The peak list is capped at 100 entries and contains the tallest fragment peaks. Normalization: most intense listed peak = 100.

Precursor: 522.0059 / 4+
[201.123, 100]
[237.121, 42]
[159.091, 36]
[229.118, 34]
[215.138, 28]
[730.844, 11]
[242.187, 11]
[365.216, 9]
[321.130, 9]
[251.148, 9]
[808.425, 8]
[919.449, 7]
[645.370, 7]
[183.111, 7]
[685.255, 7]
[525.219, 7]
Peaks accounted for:
237.121  y2 +FA
365.216  y3 +K
183.111  y3 2+
229.118  b2 +VE
201.123  a2
242.187  IK internal
251.148  HI internal
Suggested sequence: VEILRDFYC[Carbamidomethyl]NC[Carbamidomethyl]HIKFA (60%); or something unlisted (40%)
Observed mass: 2083.994 Da

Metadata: Organism of origin: Hemiscolopendra marginata. Sample details: material: whole venom; treatment: spiked with E. coli protein standards. The enzyme used for digestion was trypsin. These spectra were measured on Q Exactive.